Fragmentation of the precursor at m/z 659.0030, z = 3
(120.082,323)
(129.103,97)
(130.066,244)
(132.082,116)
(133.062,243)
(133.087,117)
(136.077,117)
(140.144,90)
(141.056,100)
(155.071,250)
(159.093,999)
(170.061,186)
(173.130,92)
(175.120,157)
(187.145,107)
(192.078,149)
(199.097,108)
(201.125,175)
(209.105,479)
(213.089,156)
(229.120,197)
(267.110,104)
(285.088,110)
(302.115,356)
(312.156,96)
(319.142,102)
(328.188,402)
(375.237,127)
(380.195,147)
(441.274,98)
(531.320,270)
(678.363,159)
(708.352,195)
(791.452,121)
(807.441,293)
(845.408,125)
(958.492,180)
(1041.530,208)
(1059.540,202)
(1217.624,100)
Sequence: AHNGSLQHLTWLGLQWN
Match probability: 0.90
PTMs: none; Elemental formula: C90H131N27O24; Calculated mass: 1973.9860 Da; Precursor error: +0.6 ppm; Intensity explained: 39%; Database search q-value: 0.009; Measured neutral mass: 1973.987 Da; Cleavage: one end was not made by the enzyme; Order not fixed by the main ion series: A1-H2, N3-Q7, W11-Q15
Fragment assignments: 133.062 [y1] | 159.093 [immonium W] | 209.105 [b2] | 302.115 [y2-NH3] | 319.142 [y2] | 708.352 [b7] | 845.408 [b8] | 958.492 [b9] | 1041.530 [b10-H2O] | 1059.540 [b10]

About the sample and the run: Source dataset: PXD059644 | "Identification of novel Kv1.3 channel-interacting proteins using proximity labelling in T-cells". This one is from Homo sapiens. Recorded for this sample: strain: Jurkat clone E6-1; material: cells; medium: RPMI-1640 with 10% FBS. Proteins were subjected to digestion with trypsin. The experiment used Q Exactive as its mass spectrometer. Charge deconvolution was applied to those fragments whose charge was readable.